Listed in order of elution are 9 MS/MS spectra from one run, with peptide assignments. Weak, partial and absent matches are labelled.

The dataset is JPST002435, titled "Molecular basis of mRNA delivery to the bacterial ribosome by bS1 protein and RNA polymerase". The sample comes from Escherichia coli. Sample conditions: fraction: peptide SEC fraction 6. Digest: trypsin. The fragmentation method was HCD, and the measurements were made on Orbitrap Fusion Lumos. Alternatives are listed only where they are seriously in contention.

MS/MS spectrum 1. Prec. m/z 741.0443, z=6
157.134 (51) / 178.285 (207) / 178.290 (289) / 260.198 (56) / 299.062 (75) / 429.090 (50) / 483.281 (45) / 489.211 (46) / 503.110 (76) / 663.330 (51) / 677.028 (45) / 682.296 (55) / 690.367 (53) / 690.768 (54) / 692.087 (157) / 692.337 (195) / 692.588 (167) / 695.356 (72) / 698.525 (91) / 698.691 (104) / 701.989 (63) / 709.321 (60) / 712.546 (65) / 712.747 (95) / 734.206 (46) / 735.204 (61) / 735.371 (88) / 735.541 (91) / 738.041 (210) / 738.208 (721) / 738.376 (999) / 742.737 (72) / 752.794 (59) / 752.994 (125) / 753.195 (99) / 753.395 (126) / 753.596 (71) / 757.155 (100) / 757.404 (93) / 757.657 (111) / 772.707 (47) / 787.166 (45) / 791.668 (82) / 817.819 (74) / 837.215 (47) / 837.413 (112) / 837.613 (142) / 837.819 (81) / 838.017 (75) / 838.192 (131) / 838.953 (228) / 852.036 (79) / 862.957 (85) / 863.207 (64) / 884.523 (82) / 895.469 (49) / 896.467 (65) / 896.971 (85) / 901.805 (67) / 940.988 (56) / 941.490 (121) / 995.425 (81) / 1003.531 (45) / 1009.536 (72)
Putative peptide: WATHGEPSEVNAHPHVSEHIVVVHN[Deamidated]GIIENHEPLREELK (weak, 55%); or something unlisted (weak, 45%)
Assigned peaks:
157.134 (51) <?> / 178.285 (207) <?> / 178.290 (289) <?> / 260.198 (56) <y2> / 299.062 (75) <?> / 429.090 (50) <?> / 483.281 (45) <?> / 489.211 (46) <b9-H2O++> / 503.110 (76) <?> / 663.330 (51) <?> / 677.028 (45) <?> / 682.296 (55) <b6> / 690.367 (53) <?> / 690.768 (54) <?> / 692.087 (157) <?> / 692.337 (195) <?> / 692.588 (167) <?> / 695.356 (72) <?> / 698.525 (91) <?> / 698.691 (104) <?> / 701.989 (63) <?> / 709.321 (60) <?> / 712.546 (65) <?> / 712.747 (95) <?> / 734.206 (46) <?> / 735.204 (61) <?> / 735.371 (88) <?> / 735.541 (91) <?> / 738.041 (210) <p-H2O^6> / 738.208 (721) <p-NH3^6> / 738.376 (999) <p-NH3^6 iso1> / 742.737 (72) <y19+++> / 752.794 (59) <?> / 752.994 (125) <?> / 753.195 (99) <?> / 753.395 (126) <?> / 753.596 (71) <?> / 757.155 (100) <?> / 757.404 (93) <?> / 757.657 (111) <?> / 772.707 (47) <?> / 787.166 (45) <?> / 791.668 (82) <?> / 817.819 (74) <?> / 837.215 (47) <?> / 837.413 (112) <?> / 837.613 (142) <?> / 837.819 (81) <?> / 838.017 (75) <?> / 838.192 (131) <?> / 838.953 (228) <y14++> / 852.036 (79) <?> / 862.957 (85) <?> / 863.207 (64) <?> / 884.523 (82) <y7> / 895.469 (49) <?> / 896.467 (65) <y15++> / 896.971 (85) <y15++ iso1> / 901.805 (67) <?> / 940.988 (56) <?> / 941.490 (121) <?> / 995.425 (81) <b9> / 1003.531 (45) <?> / 1009.536 (72) <?>

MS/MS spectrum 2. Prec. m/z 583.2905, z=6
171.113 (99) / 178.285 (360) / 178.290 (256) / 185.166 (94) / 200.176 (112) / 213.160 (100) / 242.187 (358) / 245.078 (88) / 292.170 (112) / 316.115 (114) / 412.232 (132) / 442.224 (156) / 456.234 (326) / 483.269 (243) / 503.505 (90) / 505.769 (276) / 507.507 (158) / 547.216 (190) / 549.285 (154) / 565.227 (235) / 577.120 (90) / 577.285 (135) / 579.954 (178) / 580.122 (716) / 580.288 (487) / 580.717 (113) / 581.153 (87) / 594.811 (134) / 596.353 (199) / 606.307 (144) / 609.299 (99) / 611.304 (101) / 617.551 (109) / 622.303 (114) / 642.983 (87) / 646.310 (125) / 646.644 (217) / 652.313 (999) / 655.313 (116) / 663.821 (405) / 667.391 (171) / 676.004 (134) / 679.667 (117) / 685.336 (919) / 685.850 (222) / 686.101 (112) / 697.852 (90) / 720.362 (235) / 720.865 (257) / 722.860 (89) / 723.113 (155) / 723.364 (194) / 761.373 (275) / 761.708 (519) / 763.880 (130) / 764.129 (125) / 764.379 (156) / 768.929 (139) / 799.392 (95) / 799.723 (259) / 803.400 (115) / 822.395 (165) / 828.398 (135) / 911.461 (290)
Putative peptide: RPGMYTDTTRPNHLGQEVIDNSVDEALAGHAK with an M+2 precursor (moderate, 80%); or RPGMYTDTTRPN[Deamidated]HLGQEVIDNSVDEALAGHAK with an M+1 precursor (very weak, 5%)
From protein: DNA topoisomerase 4 subunit B (parE, P20083); Taxon: Escherichia coli
Assigned peaks, assuming the first:
171.113 (99) <int. LG> / 178.285 (360) <?> / 178.290 (256) <?> / 185.166 (94) <int. VI-CO> / 200.176 (112) <?> / 213.160 (100) <int. VI> / 242.187 (358) <?> / 245.078 (88) <int. DE> / 292.170 (112) <?> / 316.115 (114) <int. DEA> / 412.232 (132) <y4> / 442.224 (156) <b4> / 456.234 (326) <y9++> / 483.269 (243) <y5> / 503.505 (90) <?> / 505.769 (276) <y10++> / 507.507 (158) <?> / 547.216 (190) <?> / 549.285 (154) <y11++> / 565.227 (235) <?> / 577.120 (90) <?> / 577.285 (135) <?> / 579.954 (178) <p-H2O^6> / 580.122 (716) <p-NH3^6> / 580.288 (487) <p-NH3^6 iso1> / 580.717 (113) <?> / 581.153 (87) <?> / 594.811 (134) <?> / 596.353 (199) <y6> / 606.307 (144) <y12++> / 609.299 (99) <b16+++> / 611.304 (101) <?> / 617.551 (109) <?> / 622.303 (114) <?> / 642.983 (87) <?> / 646.310 (125) <?> / 646.644 (217) <?> / 652.313 (999) <b17+++> / 655.313 (116) <y13-NH3++> / 663.821 (405) <y13++> / 667.391 (171) <y7> / 676.004 (134) <?> / 679.667 (117) <?> / 685.336 (919) <b18+++> / 685.850 (222) <?> / 686.101 (112) <?> / 697.852 (90) <?> / 720.362 (235) <y14++> / 720.865 (257) <y14++ iso1> / 722.860 (89) <?> / 723.113 (155) <?> / 723.364 (194) <?> / 761.373 (275) <b20+++> / 761.708 (519) <b20+++ iso1> / 763.880 (130) <?> / 764.129 (125) <?> / 764.379 (156) <?> / 768.929 (139) <?> / 799.392 (95) <b21+++> / 799.723 (259) <b21+++ iso1> / 803.400 (115) <?> / 822.395 (165) <?> / 828.398 (135) <b22+++> / 911.461 (290) <y9>

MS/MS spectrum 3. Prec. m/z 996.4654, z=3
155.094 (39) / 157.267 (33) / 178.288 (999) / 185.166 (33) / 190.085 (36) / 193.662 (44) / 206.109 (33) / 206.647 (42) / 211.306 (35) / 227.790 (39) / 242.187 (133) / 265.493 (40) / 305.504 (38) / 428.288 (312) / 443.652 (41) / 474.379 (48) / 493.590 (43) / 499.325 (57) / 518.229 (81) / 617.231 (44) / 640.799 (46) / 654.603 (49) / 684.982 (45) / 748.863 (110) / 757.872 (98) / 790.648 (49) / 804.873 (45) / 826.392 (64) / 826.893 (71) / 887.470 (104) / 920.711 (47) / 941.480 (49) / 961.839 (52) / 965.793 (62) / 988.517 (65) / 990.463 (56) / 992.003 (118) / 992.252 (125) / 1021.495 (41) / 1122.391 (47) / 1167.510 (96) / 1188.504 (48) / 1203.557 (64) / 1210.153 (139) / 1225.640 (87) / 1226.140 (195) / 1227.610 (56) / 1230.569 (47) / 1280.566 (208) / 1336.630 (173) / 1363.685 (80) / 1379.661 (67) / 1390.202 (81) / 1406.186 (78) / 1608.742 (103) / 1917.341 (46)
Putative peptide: GANFDKYAGQDIVSNASC[Carbamidomethyl]TTN[Deamidated]C[Carbamidomethyl]LAPLAK (strong, 90%)
PTMs: carbamidomethylation on C18, deamidation on N21 and carbamidomethylation on C22; Formula: C126H199N35O45S2; From protein: Glyceraldehyde-3-phosphate dehydrogenase A (gapA, P0A9B4); Taxon: Escherichia coli
Assigned peaks:
155.094 (39) <?> / 157.267 (33) <?> / 178.288 (999) <?> / 185.166 (33) <?> / 190.085 (36) <?> / 193.662 (44) <?> / 206.109 (33) <?> / 206.647 (42) <?> / 211.306 (35) <?> / 227.790 (39) <?> / 242.187 (133) <?> / 265.493 (40) <?> / 305.504 (38) <?> / 428.288 (312) <y4> / 443.652 (41) <?> / 474.379 (48) <?> / 493.590 (43) <?> / 499.325 (57) <y5> / 518.229 (81) <b10-NH3++> / 617.231 (44) <?> / 640.799 (46) <b12++> / 654.603 (49) <?> / 684.982 (45) <?> / 748.863 (110) <?> / 757.872 (98) <?> / 790.648 (49) <?> / 804.873 (45) <y15++> / 826.392 (64) <b16++> / 826.893 (71) <b16++ iso1> / 887.470 (104) <y8> / 920.711 (47) <?> / 941.480 (49) <?> / 961.839 (52) <?> / 965.793 (62) <?> / 988.517 (65) <y9> / 990.463 (56) <p-H2O+++> / 992.003 (118) <?> / 992.252 (125) <?> / 1021.495 (41) <?> / 1122.391 (47) <?> / 1167.510 (96) <b11> / 1188.504 (48) <b22++> / 1203.557 (64) <?> / 1210.153 (139) <?> / 1225.640 (87) <?> / 1226.140 (195) <?> / 1227.610 (56) <?> / 1230.569 (47) <?> / 1280.566 (208) <?> / 1336.630 (173) <y12> / 1363.685 (80) <?> / 1379.661 (67) <b13> / 1390.202 (81) <?> / 1406.186 (78) <?> / 1608.742 (103) <y15> / 1917.341 (46) <?>

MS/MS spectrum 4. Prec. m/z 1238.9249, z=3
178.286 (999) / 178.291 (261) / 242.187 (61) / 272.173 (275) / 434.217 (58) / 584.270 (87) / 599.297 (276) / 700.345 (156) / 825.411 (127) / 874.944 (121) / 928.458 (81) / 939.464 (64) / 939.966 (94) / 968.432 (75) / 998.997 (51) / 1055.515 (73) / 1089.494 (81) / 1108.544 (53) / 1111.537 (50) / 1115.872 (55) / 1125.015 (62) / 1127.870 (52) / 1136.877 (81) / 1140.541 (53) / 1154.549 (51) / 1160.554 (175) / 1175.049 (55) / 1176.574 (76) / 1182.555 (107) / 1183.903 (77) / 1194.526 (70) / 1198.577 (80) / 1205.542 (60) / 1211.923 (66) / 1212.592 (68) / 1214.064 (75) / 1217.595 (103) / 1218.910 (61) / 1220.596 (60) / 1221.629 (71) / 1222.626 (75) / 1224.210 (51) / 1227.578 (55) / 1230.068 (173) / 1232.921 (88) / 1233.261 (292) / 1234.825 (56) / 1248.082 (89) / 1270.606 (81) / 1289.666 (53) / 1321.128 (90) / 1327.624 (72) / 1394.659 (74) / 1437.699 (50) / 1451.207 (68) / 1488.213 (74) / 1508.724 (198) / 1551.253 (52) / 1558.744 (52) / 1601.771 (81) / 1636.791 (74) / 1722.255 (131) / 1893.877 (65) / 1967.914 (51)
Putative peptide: VASGEAGGITQHIGAYHVETENGM[Oxidation]ITFLDTPGHAAF (strong, 90%)
PTMs: oxidation on M24; Formula: C163H244N44O54S; From protein: Translation initiation factor IF-2 (infB, P0A706); Taxon: Escherichia coli
Assigned peaks:
178.286 (999) <?> / 178.291 (261) <?> / 242.187 (61) <?> / 272.173 (275) <?> / 434.217 (58) <int. PGHAA> / 584.270 (87) <?> / 599.297 (276) <y6> / 700.345 (156) <y7> / 825.411 (127) <b17++> / 874.944 (121) <b18++> / 928.458 (81) <y9> / 939.464 (64) <b19++> / 939.966 (94) <b19++ iso1> / 968.432 (75) <?> / 998.997 (51) <?> / 1055.515 (73) <?> / 1089.494 (81) <?> / 1108.544 (53) <b12> / 1111.537 (50) <b22++> / 1115.872 (55) <?> / 1125.015 (62) <?> / 1127.870 (52) <?> / 1136.877 (81) <?> / 1140.541 (53) <?> / 1154.549 (51) <?> / 1160.554 (175) <?> / 1175.049 (55) <?> / 1176.574 (76) <y11> / 1182.555 (107) <?> / 1183.903 (77) <?> / 1194.526 (70) <?> / 1198.577 (80) <?> / 1205.542 (60) <?> / 1211.923 (66) <?> / 1212.592 (68) <?> / 1214.064 (75) <?> / 1217.595 (103) <p-CH4SO+++> / 1218.910 (61) <?> / 1220.596 (60) <?> / 1221.629 (71) <b13> / 1222.626 (75) <b13 iso1> / 1224.210 (51) <?> / 1227.578 (55) <?> / 1230.068 (173) <?> / 1232.921 (88) <p-H2O+++> / 1233.261 (292) <p-NH3+++> / 1234.825 (56) <?> / 1248.082 (89) <?> / 1270.606 (81) <?> / 1289.666 (53) <y12> / 1321.128 (90) <?> / 1327.624 (72) <?> / 1394.659 (74) <?> / 1437.699 (50) <?> / 1451.207 (68) <?> / 1488.213 (74) <?> / 1508.724 (198) <?> / 1551.253 (52) <?> / 1558.744 (52) <b30++> / 1601.771 (81) <?> / 1636.791 (74) <?> / 1722.255 (131) <?> / 1893.877 (65) <?> / 1967.914 (51) <?>

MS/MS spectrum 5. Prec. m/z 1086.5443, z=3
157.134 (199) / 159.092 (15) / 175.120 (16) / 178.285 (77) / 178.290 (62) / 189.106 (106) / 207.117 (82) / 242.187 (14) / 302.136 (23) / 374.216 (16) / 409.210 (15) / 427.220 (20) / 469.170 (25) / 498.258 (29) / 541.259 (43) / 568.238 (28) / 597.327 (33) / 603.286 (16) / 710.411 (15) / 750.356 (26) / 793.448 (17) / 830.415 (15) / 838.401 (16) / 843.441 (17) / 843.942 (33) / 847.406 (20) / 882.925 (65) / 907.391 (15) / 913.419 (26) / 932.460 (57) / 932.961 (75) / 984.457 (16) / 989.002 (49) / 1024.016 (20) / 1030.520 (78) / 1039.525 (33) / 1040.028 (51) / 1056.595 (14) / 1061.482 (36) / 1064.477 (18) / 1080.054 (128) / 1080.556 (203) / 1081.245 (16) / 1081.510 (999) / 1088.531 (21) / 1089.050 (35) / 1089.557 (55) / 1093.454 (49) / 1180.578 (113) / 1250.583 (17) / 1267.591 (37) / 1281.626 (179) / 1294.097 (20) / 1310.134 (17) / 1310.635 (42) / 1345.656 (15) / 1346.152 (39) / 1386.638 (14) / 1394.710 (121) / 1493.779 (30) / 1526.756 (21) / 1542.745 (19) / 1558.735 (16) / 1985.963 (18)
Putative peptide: MKKTAEDYLGEPVTEAVITVPAYFNDAQR with an M+1 precursor (strong, 90%)
PTMs: none; Formula: C145H226N36O47S; From protein: Chaperone protein DnaK (dnaK, P0A6Z0); Taxon: Escherichia coli
Assigned peaks:
157.134 (199) <?> / 159.092 (15) <?> / 175.120 (16) <y1> / 178.285 (77) <?> / 178.290 (62) <?> / 189.106 (106) <?> / 207.117 (82) <?> / 242.187 (14) <?> / 302.136 (23) <int. TAE> / 374.216 (16) <y3> / 409.210 (15) <?> / 427.220 (20) <int. EPVT> / 469.170 (25) <?> / 498.258 (29) <int. PVTEA> / 541.259 (43) <y9++> / 568.238 (28) <?> / 597.327 (33) <int. PVTEAV> / 603.286 (16) <y5> / 710.411 (15) <?> / 750.356 (26) <y6> / 793.448 (17) <?> / 830.415 (15) <?> / 838.401 (16) <b15-NH3++> / 843.441 (17) <?> / 843.942 (33) <?> / 847.406 (20) <?> / 882.925 (65) <?> / 907.391 (15) <?> / 913.419 (26) <y7> / 932.460 (57) <?> / 932.961 (75) <?> / 984.457 (16) <y8> / 989.002 (49) <?> / 1024.016 (20) <?> / 1030.520 (78) <b19-NH3++> / 1039.525 (33) <?> / 1040.028 (51) <?> / 1056.595 (14) <?> / 1061.482 (36) <?> / 1064.477 (18) <y9-NH3> / 1080.054 (128) <b20-NH3++> / 1080.556 (203) <b20-NH3++ iso1> / 1081.245 (16) <?> / 1081.510 (999) <y9> / 1088.531 (21) <?> / 1089.050 (35) <y20++> / 1089.557 (55) <y20++ iso1> / 1093.454 (49) <?> / 1180.578 (113) <y10> / 1250.583 (17) <?> / 1267.591 (37) <?> / 1281.626 (179) <y11> / 1294.097 (20) <?> / 1310.134 (17) <?> / 1310.635 (42) <?> / 1345.656 (15) <b12-H2O> / 1346.152 (39) <?> / 1386.638 (14) <?> / 1394.710 (121) <y12> / 1493.779 (30) <y13> / 1526.756 (21) <?> / 1542.745 (19) <?> / 1558.735 (16) <?> / 1985.963 (18) <?>

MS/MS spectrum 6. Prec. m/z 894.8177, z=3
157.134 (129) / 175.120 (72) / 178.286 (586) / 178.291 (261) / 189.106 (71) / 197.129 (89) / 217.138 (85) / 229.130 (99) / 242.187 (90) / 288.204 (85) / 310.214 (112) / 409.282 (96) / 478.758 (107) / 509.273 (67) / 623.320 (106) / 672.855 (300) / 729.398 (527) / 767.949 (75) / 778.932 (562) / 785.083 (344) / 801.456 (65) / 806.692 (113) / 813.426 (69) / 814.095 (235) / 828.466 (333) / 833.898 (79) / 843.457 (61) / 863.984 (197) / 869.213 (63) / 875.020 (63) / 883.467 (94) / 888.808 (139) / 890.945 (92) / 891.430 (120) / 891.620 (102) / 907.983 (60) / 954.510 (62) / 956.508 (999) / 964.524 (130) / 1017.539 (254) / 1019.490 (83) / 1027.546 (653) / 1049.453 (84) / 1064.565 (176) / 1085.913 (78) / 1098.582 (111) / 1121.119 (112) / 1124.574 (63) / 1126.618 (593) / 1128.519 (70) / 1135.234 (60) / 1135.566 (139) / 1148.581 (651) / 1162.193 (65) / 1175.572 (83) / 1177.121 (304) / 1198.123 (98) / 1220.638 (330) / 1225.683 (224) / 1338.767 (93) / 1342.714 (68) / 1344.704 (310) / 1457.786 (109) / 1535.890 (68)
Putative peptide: not identified

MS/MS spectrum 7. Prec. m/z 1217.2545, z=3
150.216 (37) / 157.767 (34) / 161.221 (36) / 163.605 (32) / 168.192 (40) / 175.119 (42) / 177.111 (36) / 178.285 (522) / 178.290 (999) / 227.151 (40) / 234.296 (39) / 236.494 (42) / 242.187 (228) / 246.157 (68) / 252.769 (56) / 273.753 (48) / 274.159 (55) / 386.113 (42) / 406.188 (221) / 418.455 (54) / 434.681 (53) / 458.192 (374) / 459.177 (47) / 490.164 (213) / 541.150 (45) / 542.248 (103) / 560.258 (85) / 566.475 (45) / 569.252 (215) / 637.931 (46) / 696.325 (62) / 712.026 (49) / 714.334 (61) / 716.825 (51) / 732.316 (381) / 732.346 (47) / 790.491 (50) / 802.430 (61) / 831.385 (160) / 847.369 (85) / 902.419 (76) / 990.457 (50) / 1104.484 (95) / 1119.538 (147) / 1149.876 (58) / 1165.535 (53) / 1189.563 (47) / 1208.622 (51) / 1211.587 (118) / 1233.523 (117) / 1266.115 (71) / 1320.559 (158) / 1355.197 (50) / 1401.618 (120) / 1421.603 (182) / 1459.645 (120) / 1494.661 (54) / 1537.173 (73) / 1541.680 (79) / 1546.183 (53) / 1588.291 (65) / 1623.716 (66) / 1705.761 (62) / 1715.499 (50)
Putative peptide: DKATLTVDKSSSTAYMQLSSLTSEDSAVYYC[Carbamidomethyl]AR with an M+1 precursor (strong, 90%)
PTMs: carbamidomethylation on C31; Formula: C154H246N40O58S2
Assigned peaks:
150.216 (37) <?> / 157.767 (34) <?> / 161.221 (36) <?> / 163.605 (32) <?> / 168.192 (40) <?> / 175.119 (42) <y1> / 177.111 (36) <?> / 178.285 (522) <?> / 178.290 (999) <?> / 227.151 (40) <?> / 234.296 (39) <?> / 236.494 (42) <?> / 242.187 (228) <?> / 246.157 (68) <y2> / 252.769 (56) <?> / 273.753 (48) <?> / 274.159 (55) <?> / 386.113 (42) <?> / 406.188 (221) <y3> / 418.455 (54) <?> / 434.681 (53) <?> / 458.192 (374) <?> / 459.177 (47) <?> / 490.164 (213) <?> / 541.150 (45) <?> / 542.248 (103) <?> / 560.258 (85) <?> / 566.475 (45) <?> / 569.252 (215) <y4> / 637.931 (46) <?> / 696.325 (62) <?> / 712.026 (49) <?> / 714.334 (61) <?> / 716.825 (51) <?> / 732.316 (381) <y5> / 732.346 (47) <?> / 790.491 (50) <?> / 802.430 (61) <?> / 831.385 (160) <y6> / 847.369 (85) <?> / 902.419 (76) <y7> / 990.457 (50) <?> / 1104.484 (95) <y9> / 1119.538 (147) <?> / 1149.876 (58) <?> / 1165.535 (53) <?> / 1189.563 (47) <?> / 1208.622 (51) <?> / 1211.587 (118) <?> / 1233.523 (117) <y10> / 1266.115 (71) <?> / 1320.559 (158) <y11> / 1355.197 (50) <?> / 1401.618 (120) <?> / 1421.603 (182) <y12> / 1459.645 (120) <?> / 1494.661 (54) <?> / 1537.173 (73) <?> / 1541.680 (79) <?> / 1546.183 (53) <?> / 1588.291 (65) <?> / 1623.716 (66) <?> / 1705.761 (62) <?> / 1715.499 (50) <?>

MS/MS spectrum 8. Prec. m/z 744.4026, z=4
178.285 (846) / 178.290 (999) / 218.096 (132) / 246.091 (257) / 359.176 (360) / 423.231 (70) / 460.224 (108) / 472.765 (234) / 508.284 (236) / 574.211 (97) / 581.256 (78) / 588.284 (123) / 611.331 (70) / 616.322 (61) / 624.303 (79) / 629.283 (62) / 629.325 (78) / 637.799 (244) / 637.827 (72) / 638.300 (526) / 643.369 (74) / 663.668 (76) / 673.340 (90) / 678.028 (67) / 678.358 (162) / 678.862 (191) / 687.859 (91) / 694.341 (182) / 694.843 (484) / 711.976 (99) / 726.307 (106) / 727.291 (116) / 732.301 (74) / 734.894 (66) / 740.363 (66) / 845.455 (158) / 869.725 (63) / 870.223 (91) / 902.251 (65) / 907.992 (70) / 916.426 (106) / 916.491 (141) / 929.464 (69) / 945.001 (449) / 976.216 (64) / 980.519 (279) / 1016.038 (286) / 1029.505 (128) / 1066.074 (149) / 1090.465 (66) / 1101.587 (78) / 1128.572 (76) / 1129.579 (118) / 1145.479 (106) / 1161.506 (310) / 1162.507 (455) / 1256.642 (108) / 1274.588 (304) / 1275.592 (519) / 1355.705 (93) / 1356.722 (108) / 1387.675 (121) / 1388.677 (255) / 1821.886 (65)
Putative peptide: FGVSAAAAVAVAAGPVEAAE[Methyl]EKTEFDVILK (very weak, 15%); or FGVSAAAAVAVAAGPVEAAEEKTE[Methyl]FDVILK (very weak, 5%); or FGVSAAAAVAVAAGPVEAAEE[Methyl]KTEFDVILK (very weak, 5%); or something unlisted (moderate, 75%)
Assigned peaks, assuming the first:
178.285 (846) <?> / 178.290 (999) <?> / 218.096 (132) <?> / 246.091 (257) <?> / 359.176 (360) <?> / 423.231 (70) <?> / 460.224 (108) <?> / 472.765 (234) <?> / 508.284 (236) <?> / 574.211 (97) <?> / 581.256 (78) <?> / 588.284 (123) <?> / 611.331 (70) <?> / 616.322 (61) <?> / 624.303 (79) <?> / 629.283 (62) <?> / 629.325 (78) <?> / 637.799 (244) <?> / 637.827 (72) <?> / 638.300 (526) <?> / 643.369 (74) <?> / 663.668 (76) <?> / 673.340 (90) <?> / 678.028 (67) <?> / 678.358 (162) <?> / 678.862 (191) <?> / 687.859 (91) <?> / 694.341 (182) <?> / 694.843 (484) <?> / 711.976 (99) <?> / 726.307 (106) <?> / 727.291 (116) <?> / 732.301 (74) <?> / 734.894 (66) <?> / 740.363 (66) <?> / 845.455 (158) <b10> / 869.725 (63) <?> / 870.223 (91) <?> / 902.251 (65) <?> / 907.992 (70) <?> / 916.426 (106) <?> / 916.491 (141) <y16++> / 929.464 (69) <?> / 945.001 (449) <y17++> / 976.216 (64) <?> / 980.519 (279) <y18++> / 1016.038 (286) <y19++> / 1029.505 (128) <?> / 1066.074 (149) <?> / 1090.465 (66) <?> / 1101.587 (78) <?> / 1128.572 (76) <?> / 1129.579 (118) <?> / 1145.479 (106) <?> / 1161.506 (310) <?> / 1162.507 (455) <?> / 1256.642 (108) <?> / 1274.588 (304) <?> / 1275.592 (519) <?> / 1355.705 (93) <?> / 1356.722 (108) <?> / 1387.675 (121) <?> / 1388.677 (255) <?> / 1821.886 (65) <?>

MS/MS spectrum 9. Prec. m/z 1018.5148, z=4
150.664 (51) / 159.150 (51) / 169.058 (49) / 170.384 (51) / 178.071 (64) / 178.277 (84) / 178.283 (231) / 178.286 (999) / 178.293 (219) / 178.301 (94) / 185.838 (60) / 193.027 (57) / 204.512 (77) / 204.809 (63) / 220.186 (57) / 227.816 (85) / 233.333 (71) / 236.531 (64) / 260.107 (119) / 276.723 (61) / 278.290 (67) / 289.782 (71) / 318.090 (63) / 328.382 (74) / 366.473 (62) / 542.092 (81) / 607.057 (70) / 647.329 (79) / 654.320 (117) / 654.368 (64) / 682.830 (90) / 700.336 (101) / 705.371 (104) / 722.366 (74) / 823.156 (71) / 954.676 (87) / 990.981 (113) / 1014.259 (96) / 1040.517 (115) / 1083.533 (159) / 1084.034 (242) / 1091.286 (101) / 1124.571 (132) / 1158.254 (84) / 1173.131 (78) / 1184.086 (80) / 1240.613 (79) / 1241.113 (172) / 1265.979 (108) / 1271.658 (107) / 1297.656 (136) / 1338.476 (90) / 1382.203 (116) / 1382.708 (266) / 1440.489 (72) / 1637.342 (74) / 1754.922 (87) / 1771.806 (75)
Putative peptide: VC[Carbamidomethyl]PIETPEGPNIGLINSLSVYAQTN[Deamidated]EYGFLETPYRK (weak, 60%); or VC[Carbamidomethyl]PIETPEGPNIGLINSLSVYAQ[Deamidated]TNEYGFLETPYRK (very weak, 25%); or something unlisted (very weak, 15%)
From protein: DNA-directed RNA polymerase subunit beta (rpoB, P0A8V4); Taxon: Escherichia coli
Assigned peaks, assuming the first:
150.664 (51) <?> / 159.150 (51) <?> / 169.058 (49) <?> / 170.384 (51) <?> / 178.071 (64) <?> / 178.277 (84) <?> / 178.283 (231) <?> / 178.286 (999) <?> / 178.293 (219) <?> / 178.301 (94) <?> / 185.838 (60) <?> / 193.027 (57) <?> / 204.512 (77) <?> / 204.809 (63) <?> / 220.186 (57) <?> / 227.816 (85) <?> / 233.333 (71) <?> / 236.531 (64) <?> / 260.107 (119) <b2> / 276.723 (61) <?> / 278.290 (67) <?> / 289.782 (71) <?> / 318.090 (63) <?> / 328.382 (74) <?> / 366.473 (62) <?> / 542.092 (81) <?> / 607.057 (70) <?> / 647.329 (79) <?> / 654.320 (117) <?> / 654.368 (64) <?> / 682.830 (90) <?> / 700.336 (101) <b6> / 705.371 (104) <?> / 722.366 (74) <?> / 823.156 (71) <?> / 954.676 (87) <?> / 990.981 (113) <y16++> / 1014.259 (96) <p-NH3++++> / 1040.517 (115) <y17++> / 1083.533 (159) <?> / 1084.034 (242) <y18++> / 1091.286 (101) <?> / 1124.571 (132) <y30+++> / 1158.254 (84) <y31+++> / 1173.131 (78) <?> / 1184.086 (80) <y20++> / 1240.613 (79) <?> / 1241.113 (172) <y21++> / 1265.979 (108) <?> / 1271.658 (107) <?> / 1297.656 (136) <y22++> / 1338.476 (90) <?> / 1382.203 (116) <?> / 1382.708 (266) <y24++> / 1440.489 (72) <?> / 1637.342 (74) <?> / 1754.922 (87) <?> / 1771.806 (75) <?>